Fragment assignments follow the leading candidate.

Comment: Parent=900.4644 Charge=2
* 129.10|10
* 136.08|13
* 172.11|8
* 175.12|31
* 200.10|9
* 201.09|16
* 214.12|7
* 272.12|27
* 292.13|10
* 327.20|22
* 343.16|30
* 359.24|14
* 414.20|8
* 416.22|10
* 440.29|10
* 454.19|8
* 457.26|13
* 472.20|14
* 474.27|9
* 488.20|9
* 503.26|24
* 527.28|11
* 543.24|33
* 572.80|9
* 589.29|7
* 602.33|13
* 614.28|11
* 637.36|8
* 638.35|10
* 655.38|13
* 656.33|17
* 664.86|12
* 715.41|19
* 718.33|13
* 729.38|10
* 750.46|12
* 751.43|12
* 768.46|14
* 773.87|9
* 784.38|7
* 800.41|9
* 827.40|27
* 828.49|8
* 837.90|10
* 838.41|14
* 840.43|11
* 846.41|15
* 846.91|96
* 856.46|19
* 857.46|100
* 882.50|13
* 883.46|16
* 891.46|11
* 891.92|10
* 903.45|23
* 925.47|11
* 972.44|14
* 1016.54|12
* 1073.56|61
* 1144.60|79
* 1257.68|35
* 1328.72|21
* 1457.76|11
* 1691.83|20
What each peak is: y10 at 1144.60; y9 at 1073.56; y11 at 1257.68; b6 at 543.24; y1 at 175.12; b4 at 343.16; b3 at 272.12; y7 at 903.45; y12 at 1328.72; b7 at 656.33; b2 at 201.09; y3 at 359.24; b5 at 472.20; y6 at 718.33; y12(2+) at 664.86; y8 at 1016.54; y13 at 1457.76; prec-18(2+) at 891.46; y13(2+) at 729.38; y4 at 474.27; y15(2+) at 800.41; y10(2+) at 572.80; b5-18 at 454.19; b9 at 784.38; y5 at 589.29
Match: AEAAEAIAGLK[Carbamidomethyl]EDDAIR, probability 85%
PTMs: carbamidomethylation on K11 | Formula: C75H126N22O29 | Monoisotopic mass: 1798.9061 Da | Matched intensity: 44% | Observed mass: 1798.914 Da | Order taken from the database: A1-E2, A15-I16

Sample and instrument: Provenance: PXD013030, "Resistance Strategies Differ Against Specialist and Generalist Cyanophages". Recorded for this sample: organism: Synechococcus; treatment: cyanophage infection. Enzymatic digestion was performed using trypsin. These are HCD spectra acquired on Q Exactive.